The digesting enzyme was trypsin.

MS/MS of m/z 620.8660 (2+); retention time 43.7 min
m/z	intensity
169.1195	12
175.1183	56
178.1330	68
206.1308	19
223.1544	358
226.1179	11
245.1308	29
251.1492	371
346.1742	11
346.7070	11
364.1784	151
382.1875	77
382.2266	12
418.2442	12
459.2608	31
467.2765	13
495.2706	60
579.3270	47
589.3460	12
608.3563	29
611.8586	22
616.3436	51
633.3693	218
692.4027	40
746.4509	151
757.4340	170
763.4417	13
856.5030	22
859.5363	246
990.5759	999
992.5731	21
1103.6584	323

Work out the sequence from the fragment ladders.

Charge 2+ and m/z 620.8660 put the neutral mass of the precursor at 1239.717 Da.

y ladder from the C-terminus, baseline water + proton = 19.018:
y1 175.1183: +156.1005 = R
y? 633.3693: +458.2510 = a gap of unknown composition
y? 746.4509: +113.0816 = L/I
y? 859.5363: +113.0854 = L/I
y? 990.5759: +131.0396 = M
y? 1103.6584: +113.0825 = L/I
Delta mass, final y ion to intact peptide (MH+): 137.07 = H

b-ion ladder, read starting at the N-terminus, from a single proton (1.007):
b2 251.1492: +250.1419 = a gap that could be H + L/I
b3 382.1875: +131.0383 = M
b4 495.2706: +113.0831 = L/I
b5 608.3563: +113.0857 = L/I

The steps fix HLMLL[458.2510]R, where a mass stands for residues that they leave open. Read L as L or I.

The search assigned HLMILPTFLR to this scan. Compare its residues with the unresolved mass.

- PTFL: calculated 458.253, observed 458.2510
The whole peptide comes to 1239.716 Da, against 1239.717 measured.

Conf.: confident
Peak labels:
990.5759 y8
251.1492 b2
223.1544 a2
1103.6584 y9
859.5363 y7
633.3693 y5
364.1784 b3-H2O
746.4509 y6
382.1875 b3
495.2706 b4
175.1183 y1
616.3436 y5-NH3
459.2608 internal-LPTF
608.3563 b5
245.1308 internal-LM
611.8586 parent-H2O++
467.2765 a4
418.2442 y3-NH3
346.1742 internal-PTF